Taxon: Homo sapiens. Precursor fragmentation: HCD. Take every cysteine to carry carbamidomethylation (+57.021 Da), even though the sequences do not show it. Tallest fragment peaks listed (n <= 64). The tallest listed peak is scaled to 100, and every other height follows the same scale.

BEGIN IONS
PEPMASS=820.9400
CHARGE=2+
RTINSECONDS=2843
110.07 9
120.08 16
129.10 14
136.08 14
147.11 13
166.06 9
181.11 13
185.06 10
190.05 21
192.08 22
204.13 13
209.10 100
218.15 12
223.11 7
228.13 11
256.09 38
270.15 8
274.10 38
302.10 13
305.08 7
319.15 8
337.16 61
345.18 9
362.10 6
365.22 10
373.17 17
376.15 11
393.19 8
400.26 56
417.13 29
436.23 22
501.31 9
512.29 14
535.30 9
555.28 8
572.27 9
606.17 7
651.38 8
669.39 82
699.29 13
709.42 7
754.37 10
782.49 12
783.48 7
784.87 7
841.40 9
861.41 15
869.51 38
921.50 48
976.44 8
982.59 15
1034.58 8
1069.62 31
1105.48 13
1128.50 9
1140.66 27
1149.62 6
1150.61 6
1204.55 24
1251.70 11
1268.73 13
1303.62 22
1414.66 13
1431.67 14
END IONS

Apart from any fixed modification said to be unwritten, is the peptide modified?
Modifications to report: none.

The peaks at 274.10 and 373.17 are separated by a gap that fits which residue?
Observed difference: 99.07. Matching residue: valine (V). Residue mass: 99.07.

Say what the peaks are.
147.11 (y1); 204.13 (y2); 400.26 (y4); 501.31 (y5); 669.39 (y7); 869.51 (y9); 982.59 (y10); 1069.62 (y11); 1140.66 (y12); 274.10 (b3); 373.17 (b4); 572.27 (b6); 129.10 (y1-H2O); 651.38 (y7-H2O); 1251.70 (y13-NH3); 185.06 (b2-H2O); 256.09 (b3-H2O); 754.37 (b8-H2O); 841.40 (b9-H2O); 345.18 (a4); 270.15 (int(PAT))

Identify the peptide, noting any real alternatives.
DSAVQASLSLPATPVGK
Confidence in the match: probable

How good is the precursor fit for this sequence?
Calculated m/z: 820.9463; error: -7.7 ppm.

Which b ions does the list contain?
b3, b4 and b6.